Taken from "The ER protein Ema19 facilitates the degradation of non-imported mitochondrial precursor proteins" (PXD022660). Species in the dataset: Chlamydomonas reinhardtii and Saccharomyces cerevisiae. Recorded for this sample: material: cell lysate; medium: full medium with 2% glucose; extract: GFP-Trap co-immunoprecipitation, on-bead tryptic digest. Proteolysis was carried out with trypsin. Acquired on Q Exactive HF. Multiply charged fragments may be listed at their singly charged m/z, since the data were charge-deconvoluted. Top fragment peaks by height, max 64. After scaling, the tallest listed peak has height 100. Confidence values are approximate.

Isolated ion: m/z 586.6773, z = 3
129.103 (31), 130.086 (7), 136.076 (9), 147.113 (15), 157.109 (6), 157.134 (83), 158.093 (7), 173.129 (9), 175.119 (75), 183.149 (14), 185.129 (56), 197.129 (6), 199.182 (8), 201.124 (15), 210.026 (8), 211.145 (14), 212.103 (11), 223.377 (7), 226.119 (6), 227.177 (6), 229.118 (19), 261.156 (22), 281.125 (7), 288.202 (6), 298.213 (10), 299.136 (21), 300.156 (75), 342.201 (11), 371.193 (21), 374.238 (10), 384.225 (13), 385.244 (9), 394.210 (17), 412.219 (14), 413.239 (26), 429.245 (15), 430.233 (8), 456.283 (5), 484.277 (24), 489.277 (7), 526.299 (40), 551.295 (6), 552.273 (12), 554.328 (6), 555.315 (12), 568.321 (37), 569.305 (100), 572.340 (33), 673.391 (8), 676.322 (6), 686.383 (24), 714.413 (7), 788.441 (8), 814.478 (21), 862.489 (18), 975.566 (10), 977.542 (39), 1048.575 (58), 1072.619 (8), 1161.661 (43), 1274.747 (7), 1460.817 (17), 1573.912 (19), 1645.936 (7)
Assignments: 147.113 [y1], 261.156 [y2], 374.238 [y3], 572.340 [y5], 686.383 [y6], 814.478 [y7], 977.542 [y8], 489.277 [y8^2], 1048.575 [y9], 1161.661 [y10], 1274.747 [y11], 673.391 [y12^2], 1460.817 [y13], 1573.912 [y14], 185.129 [b2], 298.213 [b3], 413.239 [b4], 484.277 [b5], 129.103 [y1-18], 130.086 [y1-17], 554.328 [y5-18], 555.315 [y5-17], 157.134 [a2], 385.244 [a4], 456.283 [a5], 199.182 [int. LL-28], 201.124 [int. LD-28], 212.103 [int. NP], 227.177 [int. LL], 229.118 [int. LD], 300.156 [int. ALD], 371.193 [int. ALDA], 136.076 [immonium Y]
Rank 1: LALDALLAYKNPTLNK (confidence 99%)
Monoisotopic mass: 1757.0087 Da; Explained intensity: 59%; Backbone bonds with an ion: 13 of 15; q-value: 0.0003; Protein: U3 small nucleolar RNA-associated protein 20 (UTP20, P35194); Protein positions: 868-883